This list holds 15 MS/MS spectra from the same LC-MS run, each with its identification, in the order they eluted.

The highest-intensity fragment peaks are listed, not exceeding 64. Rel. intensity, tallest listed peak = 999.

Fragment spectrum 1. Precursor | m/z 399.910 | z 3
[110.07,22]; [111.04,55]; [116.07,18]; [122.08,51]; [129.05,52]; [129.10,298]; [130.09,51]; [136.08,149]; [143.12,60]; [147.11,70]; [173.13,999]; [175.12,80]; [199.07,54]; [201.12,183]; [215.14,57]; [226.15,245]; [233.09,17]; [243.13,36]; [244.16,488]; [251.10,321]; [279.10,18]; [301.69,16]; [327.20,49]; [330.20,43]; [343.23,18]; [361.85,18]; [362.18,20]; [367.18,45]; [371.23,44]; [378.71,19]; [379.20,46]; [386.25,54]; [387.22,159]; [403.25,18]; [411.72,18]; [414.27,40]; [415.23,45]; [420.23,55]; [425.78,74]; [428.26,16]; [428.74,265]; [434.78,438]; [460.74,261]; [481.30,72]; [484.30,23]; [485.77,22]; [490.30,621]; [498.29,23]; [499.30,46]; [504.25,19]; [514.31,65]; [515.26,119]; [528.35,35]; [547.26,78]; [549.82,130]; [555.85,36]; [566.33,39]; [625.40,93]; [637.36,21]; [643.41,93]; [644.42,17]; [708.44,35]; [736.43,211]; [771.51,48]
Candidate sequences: {"SLEPKTKAVPK": "99%"}
Ions assigned: 173.13 is a2, 490.30 is y9-H2O²⁺, 244.16 is y2, 434.78 is y8²⁺, 129.10 is y1-H2O, 226.15 is y2-H2O, 201.12 is b2, 643.41 is y6, 625.40 is y6-H2O, 425.78 is y8-H2O²⁺, 147.11 is y1, 215.14 is int(LE-CO), 386.25 is y7²⁺, 130.09 is y1-NH3, 327.20 is int(PKT), 771.51 is y7, 499.30 is y9²⁺, 414.27 is y4, 243.13 is int(LE), 555.85 is y10²⁺, 343.23 is y3

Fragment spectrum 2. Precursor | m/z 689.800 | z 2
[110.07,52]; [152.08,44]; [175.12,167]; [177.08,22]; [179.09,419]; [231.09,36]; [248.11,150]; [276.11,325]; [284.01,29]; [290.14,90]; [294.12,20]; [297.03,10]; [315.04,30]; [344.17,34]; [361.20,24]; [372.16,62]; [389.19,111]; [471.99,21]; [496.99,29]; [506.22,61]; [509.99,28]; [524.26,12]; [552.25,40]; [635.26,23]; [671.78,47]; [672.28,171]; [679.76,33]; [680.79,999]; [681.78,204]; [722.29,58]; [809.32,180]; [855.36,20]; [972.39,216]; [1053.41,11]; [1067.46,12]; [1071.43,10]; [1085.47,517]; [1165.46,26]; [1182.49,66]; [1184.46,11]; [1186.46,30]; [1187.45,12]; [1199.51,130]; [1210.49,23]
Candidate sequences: {"[Acetyl]-HNLYSSESEDR": "90%"}
Ions assigned: 680.79 is parent-H2O²⁺, 1085.47 is y9, 276.11 is b2-H2O, 972.39 is y8, 809.32 is y7, 175.12 is y1, 1199.51 is y10, 389.19 is b3-H2O, 290.14 is y2, 1182.49 is y10-NH3, 506.22 is y4, 722.29 is y6, 110.07 is H immonium, 152.08 is a1, 552.25 is b4-H2O, 1186.46 is b10-H2O, 635.26 is y5, 294.12 is b2, 855.36 is b7-H2O, 1187.45 is b10-NH3, 1067.46 is y9-H2O, 1071.43 is b9-H2O

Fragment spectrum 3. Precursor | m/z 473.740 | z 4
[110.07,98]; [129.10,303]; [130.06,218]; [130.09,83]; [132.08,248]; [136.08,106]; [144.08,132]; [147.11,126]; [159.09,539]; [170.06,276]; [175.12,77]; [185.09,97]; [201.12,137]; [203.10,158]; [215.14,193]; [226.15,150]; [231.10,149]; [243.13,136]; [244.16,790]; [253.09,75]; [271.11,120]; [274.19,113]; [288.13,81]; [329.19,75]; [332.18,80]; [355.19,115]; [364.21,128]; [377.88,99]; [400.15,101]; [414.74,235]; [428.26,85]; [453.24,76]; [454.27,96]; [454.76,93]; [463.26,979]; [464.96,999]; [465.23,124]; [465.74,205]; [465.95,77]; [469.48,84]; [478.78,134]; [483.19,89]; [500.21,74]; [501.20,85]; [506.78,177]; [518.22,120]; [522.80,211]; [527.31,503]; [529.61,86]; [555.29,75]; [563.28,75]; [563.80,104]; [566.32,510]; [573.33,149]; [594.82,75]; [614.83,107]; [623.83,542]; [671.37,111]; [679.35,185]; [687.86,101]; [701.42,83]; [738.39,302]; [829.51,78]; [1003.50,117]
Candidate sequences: {"WTETQDSSQKKSLEPK": "99%"}
Ions assigned: 244.16 is y2, 623.83 is y11²⁺, 159.09 is W immonium, 566.32 is y10²⁺, 129.10 is y1-H2O, 738.39 is y13²⁺, 522.80 is y9²⁺, 679.35 is y12-NH3²⁺, 226.15 is y2-H2O, 573.33 is y5, 147.11 is y1, 518.22 is b4, 355.19 is y3-H2O, 614.83 is y11-H2O²⁺, 687.86 is y12²⁺, 377.88 is y10³⁺, 469.48 is parent-NH3⁴⁺, 130.09 is y1-NH3, 701.42 is y6, 288.13 is b2, 829.51 is y7, 500.21 is b4-H2O

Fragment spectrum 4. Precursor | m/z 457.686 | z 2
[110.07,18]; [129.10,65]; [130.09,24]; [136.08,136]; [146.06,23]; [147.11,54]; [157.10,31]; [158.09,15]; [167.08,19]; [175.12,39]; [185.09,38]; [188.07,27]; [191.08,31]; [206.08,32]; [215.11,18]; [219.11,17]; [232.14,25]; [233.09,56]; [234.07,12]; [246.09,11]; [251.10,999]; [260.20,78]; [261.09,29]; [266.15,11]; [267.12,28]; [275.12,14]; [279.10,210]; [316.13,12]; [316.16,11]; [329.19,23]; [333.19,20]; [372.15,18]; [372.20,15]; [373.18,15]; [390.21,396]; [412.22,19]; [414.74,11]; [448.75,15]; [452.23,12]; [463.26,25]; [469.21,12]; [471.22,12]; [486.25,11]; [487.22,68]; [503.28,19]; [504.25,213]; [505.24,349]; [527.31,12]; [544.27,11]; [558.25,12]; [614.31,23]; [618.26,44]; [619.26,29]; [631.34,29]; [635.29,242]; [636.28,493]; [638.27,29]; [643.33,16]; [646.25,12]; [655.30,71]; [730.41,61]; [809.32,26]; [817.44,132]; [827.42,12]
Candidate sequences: {"DYMN[Deamidated]GTGR": "99%"}
Ions assigned: 251.10 is a2, 636.28 is y6, 390.21 is y4, 505.24 is y5, 279.10 is b2, 136.08 is Y immonium, 487.22 is y5-H2O, 618.26 is y6-H2O, 175.12 is y1, 261.09 is b2-H2O, 232.14 is y2, 333.19 is y3, 215.11 is y2-NH3, 158.09 is y1-NH3, 373.18 is y4-NH3, 372.20 is y4-H2O, 316.16 is y3-NH3

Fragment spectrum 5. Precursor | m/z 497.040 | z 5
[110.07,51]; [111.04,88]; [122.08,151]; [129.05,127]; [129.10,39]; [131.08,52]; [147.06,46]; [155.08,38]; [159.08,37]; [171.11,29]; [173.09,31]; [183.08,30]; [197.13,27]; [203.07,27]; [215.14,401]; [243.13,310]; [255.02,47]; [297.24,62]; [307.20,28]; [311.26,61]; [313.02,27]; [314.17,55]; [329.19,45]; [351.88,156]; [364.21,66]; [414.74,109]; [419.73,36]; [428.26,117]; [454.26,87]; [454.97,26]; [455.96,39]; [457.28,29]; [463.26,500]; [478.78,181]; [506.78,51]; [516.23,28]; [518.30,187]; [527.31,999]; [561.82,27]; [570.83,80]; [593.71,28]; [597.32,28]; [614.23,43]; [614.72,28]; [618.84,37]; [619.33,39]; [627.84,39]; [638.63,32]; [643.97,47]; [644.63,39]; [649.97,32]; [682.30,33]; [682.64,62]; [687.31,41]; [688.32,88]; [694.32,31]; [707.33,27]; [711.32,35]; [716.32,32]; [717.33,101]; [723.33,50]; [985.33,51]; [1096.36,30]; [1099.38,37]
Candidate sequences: {"[Carbamyl]-LEASDC[Carbamidomethyl]DHQQNSPTLERPGRK": "90%"}
Ions assigned: 527.31 is y9²⁺, 518.30 is y9-H2O²⁺, 478.78 is y8²⁺, 351.88 is y9³⁺, 428.26 is y7²⁺, 570.83 is y10²⁺, 110.07 is H immonium, 614.23 is b10²⁺, 129.10 is a1, 627.84 is y11²⁺, 619.33 is y11-NH3²⁺, 618.84 is y11-H2O²⁺, 457.28 is y4, 307.20 is y5²⁺, 561.82 is y10-H2O²⁺

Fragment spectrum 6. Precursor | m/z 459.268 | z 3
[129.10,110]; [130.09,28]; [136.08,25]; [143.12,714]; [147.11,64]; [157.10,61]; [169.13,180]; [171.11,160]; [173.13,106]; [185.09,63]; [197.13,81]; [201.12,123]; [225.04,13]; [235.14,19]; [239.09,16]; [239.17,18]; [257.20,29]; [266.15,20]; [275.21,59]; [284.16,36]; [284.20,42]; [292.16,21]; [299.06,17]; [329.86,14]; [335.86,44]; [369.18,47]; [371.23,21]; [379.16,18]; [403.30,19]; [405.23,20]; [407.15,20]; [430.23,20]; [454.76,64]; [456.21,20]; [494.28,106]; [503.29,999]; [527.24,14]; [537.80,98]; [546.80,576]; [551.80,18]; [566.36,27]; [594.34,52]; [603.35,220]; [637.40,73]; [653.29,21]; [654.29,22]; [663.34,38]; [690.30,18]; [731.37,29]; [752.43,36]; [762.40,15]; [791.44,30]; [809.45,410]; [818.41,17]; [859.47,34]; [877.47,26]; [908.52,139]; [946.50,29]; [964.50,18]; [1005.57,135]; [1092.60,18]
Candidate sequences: {"GIISPVGDAYKKK": "99%"}
Ions assigned: 503.29 is y9²⁺, 143.12 is a2, 546.80 is y10²⁺, 809.45 is y7, 603.35 is y11²⁺, 169.13 is int(PV-CO), 171.11 is b2, 908.52 is y8, 1005.57 is y9, 201.12 is int(IS), 129.10 is y1-H2O, 494.28 is y9-H2O²⁺, 173.13 is int(IS-CO), 537.80 is y10-H2O²⁺, 197.13 is int(PV), 637.40 is y5, 454.76 is y8²⁺, 147.11 is y1, 185.09 is int(SP), 157.10 is int(VG), 275.21 is y2, 594.34 is y11-H2O²⁺, 369.18 is int(PVGD), 284.20 is b3, 284.16 is int(SPV), 752.43 is y6, 791.44 is y7-H2O, 257.20 is y2-H2O, 130.09 is y1-NH3, 566.36 is y4, 136.08 is Y immonium, 292.16 is int(YK), 371.23 is b4, 407.15 is int(GDAY), 405.23 is y7²⁺, 266.15 is int(SPV-H2O), 403.30 is y3, 1092.60 is y10

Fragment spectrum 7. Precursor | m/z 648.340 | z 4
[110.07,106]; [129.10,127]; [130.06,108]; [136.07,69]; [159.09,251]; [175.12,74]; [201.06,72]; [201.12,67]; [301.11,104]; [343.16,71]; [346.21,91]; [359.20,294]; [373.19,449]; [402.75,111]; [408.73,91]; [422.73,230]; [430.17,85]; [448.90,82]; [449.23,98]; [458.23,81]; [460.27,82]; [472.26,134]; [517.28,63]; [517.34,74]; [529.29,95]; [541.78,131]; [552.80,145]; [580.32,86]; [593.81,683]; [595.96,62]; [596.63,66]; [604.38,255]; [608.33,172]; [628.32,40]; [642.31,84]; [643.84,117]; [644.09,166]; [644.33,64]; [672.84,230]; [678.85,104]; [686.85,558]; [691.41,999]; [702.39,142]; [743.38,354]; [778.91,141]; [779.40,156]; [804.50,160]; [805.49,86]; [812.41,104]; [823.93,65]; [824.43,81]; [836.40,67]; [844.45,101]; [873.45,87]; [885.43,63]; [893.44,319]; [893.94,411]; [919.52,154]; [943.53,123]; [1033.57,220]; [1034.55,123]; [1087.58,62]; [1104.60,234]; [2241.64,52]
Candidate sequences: {"HRSNIHVVNEWIANDISSTKIR selected as M+1": "90%"}
Ions assigned: 691.41 is y6, 593.81 is b10²⁺, 686.85 is b11²⁺, 373.19 is b6²⁺, 893.94 is b15²⁺ 13C, 743.38 is b12²⁺, 893.44 is b15²⁺, 604.38 is y5, 159.09 is W immonium, 1104.60 is y10, 422.73 is b7²⁺, 1033.57 is y9, 608.33 is b5, 644.09 is parent-NH3⁴⁺ 13C, 804.50 is y7, 779.40 is b13²⁺ 13C, 919.52 is y8, 552.80 is y10²⁺, 702.39 is y12²⁺, 778.91 is b13²⁺, 472.26 is b8²⁺, 943.53 is b8, 643.84 is parent-NH3⁴⁺, 402.75 is y7²⁺, 110.07 is H immonium, 301.11 is int(AND), 844.45 is b7, 529.29 is b9²⁺, 346.21 is y6²⁺, 873.45 is y15²⁺, 430.17 is int(NEW), 460.27 is y8²⁺, 458.23 is b11³⁺, 824.43 is y14²⁺ 13C, 175.12 is y1, 517.34 is y4, 343.16 is int(VNE), 201.12 is int(IS), 823.93 is y14²⁺, 517.28 is y9²⁺, 1087.58 is y10-NH3, 595.96 is b15³⁺

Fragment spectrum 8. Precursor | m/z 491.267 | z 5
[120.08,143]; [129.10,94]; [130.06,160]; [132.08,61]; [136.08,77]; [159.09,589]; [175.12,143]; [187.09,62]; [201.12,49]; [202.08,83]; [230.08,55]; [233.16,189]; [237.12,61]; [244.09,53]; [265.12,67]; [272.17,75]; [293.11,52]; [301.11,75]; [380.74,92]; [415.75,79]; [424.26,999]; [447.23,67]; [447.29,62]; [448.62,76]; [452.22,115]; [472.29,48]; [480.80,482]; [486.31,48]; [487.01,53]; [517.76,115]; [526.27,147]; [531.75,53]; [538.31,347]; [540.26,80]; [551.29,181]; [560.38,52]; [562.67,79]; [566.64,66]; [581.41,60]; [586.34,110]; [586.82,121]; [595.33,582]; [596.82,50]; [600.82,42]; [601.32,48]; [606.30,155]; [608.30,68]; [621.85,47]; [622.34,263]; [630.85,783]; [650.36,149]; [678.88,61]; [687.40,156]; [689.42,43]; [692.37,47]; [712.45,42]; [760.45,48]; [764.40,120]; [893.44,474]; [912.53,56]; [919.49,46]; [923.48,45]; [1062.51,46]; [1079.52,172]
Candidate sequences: {"SNIHVVNEWIANDISSTKIRR": "99%"}
Ions assigned: 424.26 is y7²⁺, 630.85 is y11²⁺, 159.09 is W immonium, 595.33 is y10²⁺, 480.80 is y8²⁺, 893.44 is b8, 538.31 is y9²⁺, 622.34 is y11-NH3²⁺, 551.29 is b5, 1079.52 is b9, 687.40 is y12²⁺, 650.36 is b6, 175.12 is y1, 586.82 is y10-NH3²⁺, 764.40 is b7, 452.22 is b4, 380.74 is y6²⁺, 202.08 is b2, 540.26 is b9²⁺, 415.75 is y7-NH3²⁺, 301.11 is int(AND), 447.23 is b8²⁺, 678.88 is y12-NH3²⁺, 230.08 is int(ND), 531.75 is b9-NH3²⁺, 244.09 is int(NE), 201.12 is int(IS), 472.29 is y8-NH3²⁺, 621.85 is y11-H2O²⁺

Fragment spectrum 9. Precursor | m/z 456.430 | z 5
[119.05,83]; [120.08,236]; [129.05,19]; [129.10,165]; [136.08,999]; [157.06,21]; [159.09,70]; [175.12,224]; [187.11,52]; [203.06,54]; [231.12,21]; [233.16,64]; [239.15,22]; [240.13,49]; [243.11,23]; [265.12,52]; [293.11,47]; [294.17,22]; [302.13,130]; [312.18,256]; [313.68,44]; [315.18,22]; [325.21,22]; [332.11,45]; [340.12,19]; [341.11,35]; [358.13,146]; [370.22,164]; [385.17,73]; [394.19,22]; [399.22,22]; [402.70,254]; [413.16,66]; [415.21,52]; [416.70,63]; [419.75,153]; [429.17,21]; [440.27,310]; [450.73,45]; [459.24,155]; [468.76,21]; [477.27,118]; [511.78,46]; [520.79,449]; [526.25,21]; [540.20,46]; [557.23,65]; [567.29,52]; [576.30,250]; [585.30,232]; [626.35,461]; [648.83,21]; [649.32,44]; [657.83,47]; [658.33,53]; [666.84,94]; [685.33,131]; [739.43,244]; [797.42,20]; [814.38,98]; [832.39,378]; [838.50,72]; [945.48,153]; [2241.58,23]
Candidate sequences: {"AGNDAQKFIYESDVLWKHR selected as M+1": "90%"}
Ions assigned: 136.08 is Y immonium, 626.35 is y4, 520.79 is y8²⁺, 832.39 is b8, 440.27 is y3, 312.18 is y2, 576.30 is y9-H2O²⁺, 739.43 is y5, 120.08 is F immonium, 585.30 is y9²⁺, 175.12 is y1, 370.22 is y5²⁺, 945.48 is b9, 419.75 is y6²⁺, 358.13 is b4, 685.33 is b7, 302.13 is int(SDV), 477.27 is y7²⁺, 814.38 is b8-H2O, 666.84 is y10²⁺, 838.50 is y6, 159.09 is W immonium, 557.23 is b6, 416.70 is b8²⁺, 203.06 is int(SD), 658.33 is y10-H2O²⁺ 13C, 265.12 is int(YE-CO), 415.21 is int(SDVL), 293.11 is int(YE), 657.83 is y10-H2O²⁺, 511.78 is y8-H2O²⁺, 540.20 is b6-NH3, 332.11 is int(ESD), 313.68 is y4²⁺, 341.11 is b4-NH3, 243.11 is b3, 315.18 is int(WK), 294.17 is y2-H2O, 429.17 is b5, 340.12 is b4-H2O

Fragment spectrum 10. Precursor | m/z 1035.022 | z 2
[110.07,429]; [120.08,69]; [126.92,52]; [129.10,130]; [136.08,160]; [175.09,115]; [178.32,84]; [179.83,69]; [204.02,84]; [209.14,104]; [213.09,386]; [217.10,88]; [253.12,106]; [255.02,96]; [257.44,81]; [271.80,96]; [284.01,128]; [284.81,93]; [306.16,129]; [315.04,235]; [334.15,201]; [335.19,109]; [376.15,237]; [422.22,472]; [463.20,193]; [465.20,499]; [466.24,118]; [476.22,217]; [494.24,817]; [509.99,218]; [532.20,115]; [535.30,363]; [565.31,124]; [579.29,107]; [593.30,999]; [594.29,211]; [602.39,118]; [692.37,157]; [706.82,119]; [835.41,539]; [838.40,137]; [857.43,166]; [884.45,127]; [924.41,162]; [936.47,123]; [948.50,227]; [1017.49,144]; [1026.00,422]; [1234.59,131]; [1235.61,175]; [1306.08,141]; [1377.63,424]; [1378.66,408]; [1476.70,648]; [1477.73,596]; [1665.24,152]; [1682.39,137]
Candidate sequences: {"[Acetyl]-SNIHVVNEWIANDISSTK": "90%"}
Ions assigned: 593.30 is b5, 494.24 is b4, 1476.70 is y13, 835.41 is y8, 422.22 is y4, 110.07 is H immonium, 1026.00 is parent-H2O²⁺, 535.30 is y5, 948.50 is y9, 476.22 is b4-H2O, 692.37 is b6, 129.10 is y1-H2O, 565.31 is a5, 466.24 is y9-NH3²⁺, 335.19 is y3

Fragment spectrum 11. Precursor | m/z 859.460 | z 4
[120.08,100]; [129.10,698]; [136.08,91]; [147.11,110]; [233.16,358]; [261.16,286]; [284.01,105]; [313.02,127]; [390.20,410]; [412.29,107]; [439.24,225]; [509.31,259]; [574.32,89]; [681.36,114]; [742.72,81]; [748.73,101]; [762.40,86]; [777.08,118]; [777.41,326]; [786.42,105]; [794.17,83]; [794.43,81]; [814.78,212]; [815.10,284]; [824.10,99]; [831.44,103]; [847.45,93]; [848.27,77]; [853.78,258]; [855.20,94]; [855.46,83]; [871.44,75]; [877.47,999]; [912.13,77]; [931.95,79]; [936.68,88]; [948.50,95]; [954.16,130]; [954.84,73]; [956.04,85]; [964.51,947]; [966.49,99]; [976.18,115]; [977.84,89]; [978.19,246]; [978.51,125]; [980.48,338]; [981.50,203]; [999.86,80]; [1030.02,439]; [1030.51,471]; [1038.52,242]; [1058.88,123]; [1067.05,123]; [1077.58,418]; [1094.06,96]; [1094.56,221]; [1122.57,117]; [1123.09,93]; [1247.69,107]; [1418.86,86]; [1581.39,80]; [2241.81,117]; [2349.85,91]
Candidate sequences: {"LFELAKDYMNGTGRYTVVKGIISPVGDAYKK selected as M+1": "90%"}
Ions assigned: 877.47 is y8, 964.51 is y9, 129.10 is y1-H2O, 1030.02 is b18²⁺, 1077.58 is y10, 390.20 is b3, 233.16 is a2, 980.48 is b17²⁺, 261.16 is b2, 509.31 is y4, 439.24 is y8²⁺, 954.16 is y26³⁺, 1122.57 is b20²⁺, 681.36 is y6, 147.11 is y1, 1247.69 is y12, 412.29 is int(KGII), 786.42 is b21³⁺, 748.73 is b20³⁺, 120.08 is F immonium, 824.10 is b22³⁺, 1094.06 is b19²⁺, 136.08 is Y immonium, 977.84 is y27³⁺, 574.32 is b5, 762.40 is y7-H2O, 794.17 is y29⁴⁺, 871.44 is b15-H2O²⁺

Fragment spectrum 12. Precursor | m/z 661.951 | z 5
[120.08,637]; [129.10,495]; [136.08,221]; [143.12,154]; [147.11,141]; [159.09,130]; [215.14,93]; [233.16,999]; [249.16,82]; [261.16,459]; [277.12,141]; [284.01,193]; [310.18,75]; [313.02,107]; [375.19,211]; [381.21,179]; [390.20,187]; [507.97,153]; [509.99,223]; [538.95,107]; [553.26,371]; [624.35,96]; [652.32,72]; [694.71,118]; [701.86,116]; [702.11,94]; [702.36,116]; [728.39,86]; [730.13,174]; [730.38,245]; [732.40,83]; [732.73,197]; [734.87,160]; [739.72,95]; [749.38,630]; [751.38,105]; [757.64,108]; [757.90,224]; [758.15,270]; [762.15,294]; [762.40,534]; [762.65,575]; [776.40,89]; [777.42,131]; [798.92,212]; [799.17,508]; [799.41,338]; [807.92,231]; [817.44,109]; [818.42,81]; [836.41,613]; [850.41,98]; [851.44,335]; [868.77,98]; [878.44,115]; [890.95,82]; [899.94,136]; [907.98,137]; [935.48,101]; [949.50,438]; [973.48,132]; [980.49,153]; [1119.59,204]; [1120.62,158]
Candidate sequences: {"LFELAKDYMNGTGRYTVVKGIISPVGDAYK": "99%"}
Ions assigned: 233.16 is a2, 120.08 is F immonium, 749.38 is y7, 836.41 is y8, 129.10 is y1-H2O, 261.16 is b2, 949.50 is y9, 553.26 is y5, 136.08 is Y immonium, 375.19 is y7²⁺, 1119.59 is y11, 732.73 is y21³⁺ 13C, 390.20 is b3, 381.21 is y3, 277.12 is int(FE), 147.11 is y1, 817.44 is b7, 868.77 is y24³⁺, 624.35 is y12²⁺, 732.40 is y21³⁺, 310.18 is y2

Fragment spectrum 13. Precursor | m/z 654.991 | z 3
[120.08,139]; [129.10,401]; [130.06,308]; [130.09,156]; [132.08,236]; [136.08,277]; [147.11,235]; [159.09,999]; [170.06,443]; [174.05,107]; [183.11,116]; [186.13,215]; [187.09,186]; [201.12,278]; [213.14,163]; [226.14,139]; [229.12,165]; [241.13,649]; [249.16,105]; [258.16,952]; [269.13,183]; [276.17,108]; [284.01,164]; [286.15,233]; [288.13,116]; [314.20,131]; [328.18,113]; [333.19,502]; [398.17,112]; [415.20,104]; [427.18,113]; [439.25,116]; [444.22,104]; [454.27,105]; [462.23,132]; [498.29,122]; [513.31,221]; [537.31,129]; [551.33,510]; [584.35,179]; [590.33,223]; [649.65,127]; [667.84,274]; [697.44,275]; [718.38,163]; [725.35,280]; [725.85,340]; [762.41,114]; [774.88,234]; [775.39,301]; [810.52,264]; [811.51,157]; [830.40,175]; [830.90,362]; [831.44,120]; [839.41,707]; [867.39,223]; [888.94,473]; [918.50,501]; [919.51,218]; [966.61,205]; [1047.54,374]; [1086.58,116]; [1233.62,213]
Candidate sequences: {"WVEVDTWESLQKEWK": "99%"}
Ions assigned: 159.09 is W immonium, 258.16 is a2, 839.41 is y13²⁺, 333.19 is y2, 918.50 is y7, 888.94 is y14²⁺, 129.10 is y1-H2O, 1047.54 is y8, 830.90 is y13-NH3²⁺, 725.85 is y11²⁺ 13C, 775.39 is y12²⁺ 13C, 725.35 is y11²⁺, 201.12 is int(SL), 667.84 is y10²⁺, 147.11 is y1, 774.88 is y12²⁺, 286.15 is b2, 590.33 is y4, 1233.62 is y9, 830.40 is y13-H2O²⁺, 229.12 is int(VE), 718.38 is y5, 130.09 is y1-NH3, 462.23 is y3, 183.11 is int(SL-H2O), 288.13 is int(TW), 328.18 is int(VEV), 415.20 is b3, 444.22 is y3-H2O

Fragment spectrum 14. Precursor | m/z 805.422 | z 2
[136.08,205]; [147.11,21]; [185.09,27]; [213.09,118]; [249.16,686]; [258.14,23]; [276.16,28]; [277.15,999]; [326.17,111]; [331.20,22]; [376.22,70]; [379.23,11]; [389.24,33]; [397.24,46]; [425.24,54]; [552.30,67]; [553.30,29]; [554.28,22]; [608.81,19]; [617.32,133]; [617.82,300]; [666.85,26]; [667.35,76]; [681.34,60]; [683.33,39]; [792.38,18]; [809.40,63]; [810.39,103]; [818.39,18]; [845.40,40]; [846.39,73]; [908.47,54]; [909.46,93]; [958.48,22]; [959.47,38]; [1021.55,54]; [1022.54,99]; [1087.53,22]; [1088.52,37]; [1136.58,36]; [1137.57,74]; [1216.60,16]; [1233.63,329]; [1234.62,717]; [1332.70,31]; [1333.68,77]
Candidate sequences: {"YLVPDLVQ[Deamidated]EYIEK": "98%"}
Ions assigned: 277.15 is b2, 1234.62 is y10, 249.16 is a2, 617.82 is y10²⁺, 136.08 is Y immonium, 213.09 is int(PD), 326.17 is int(PDL), 810.39 is y6, 1022.54 is y8, 909.46 is y7, 1333.68 is y11, 667.35 is y11²⁺, 1137.57 is y9, 376.22 is b3, 552.30 is y4, 681.34 is y5, 425.24 is int(LVPD), 683.33 is int(PDLVQ[Deamidated]E), 389.24 is y3, 276.16 is y2, 185.09 is int(PD-CO), 258.14 is y2-H2O, 554.28 is int(PDLVQ[Deamidated]), 147.11 is y1, 608.81 is y10-H2O²⁺, 792.38 is y6-H2O, 1216.60 is y10-H2O

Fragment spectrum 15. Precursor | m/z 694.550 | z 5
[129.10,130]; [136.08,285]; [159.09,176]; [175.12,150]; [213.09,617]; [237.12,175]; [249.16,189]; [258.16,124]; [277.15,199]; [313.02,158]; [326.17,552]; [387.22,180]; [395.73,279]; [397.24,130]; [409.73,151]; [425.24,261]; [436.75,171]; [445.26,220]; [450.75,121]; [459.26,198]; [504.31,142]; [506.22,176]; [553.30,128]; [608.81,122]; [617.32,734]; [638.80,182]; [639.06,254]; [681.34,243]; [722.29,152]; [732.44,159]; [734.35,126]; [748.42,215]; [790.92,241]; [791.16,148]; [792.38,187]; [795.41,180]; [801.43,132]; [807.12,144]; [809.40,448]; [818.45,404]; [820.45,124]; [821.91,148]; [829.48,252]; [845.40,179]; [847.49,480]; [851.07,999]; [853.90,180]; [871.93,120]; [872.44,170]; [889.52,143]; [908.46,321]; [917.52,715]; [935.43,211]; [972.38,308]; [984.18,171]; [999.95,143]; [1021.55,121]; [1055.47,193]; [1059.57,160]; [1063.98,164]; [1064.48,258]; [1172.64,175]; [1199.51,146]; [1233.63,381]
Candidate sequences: {"GQSIRYLVPDLVQEYIEKHNLYSSESEDR selected as M+1": "90%"}
Ions assigned: 851.07 is y21³⁺, 917.52 is b8, 326.17 is int(PDL), 818.45 is b7, 972.38 is y8, 136.08 is Y immonium, 425.24 is int(LVPD), 1064.48 is y17²⁺ 13C, 790.92 is b14-H2O²⁺, 935.43 is y15²⁺, 459.26 is b8²⁺, 1055.47 is y17-NH3²⁺, 853.90 is y14²⁺, 506.22 is y4, 1063.98 is y17²⁺, 722.29 is y6, 409.73 is b7²⁺, 175.12 is y1, 1199.51 is y10, 889.52 is a8, 999.95 is y16²⁺, 801.43 is b7-NH3, 553.30 is int(PDLVQ), 450.75 is b8-NH3²⁺

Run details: The sample comes from Homo sapiens. Enzyme: trypsin. Tandem mass spectra were obtained by HCD.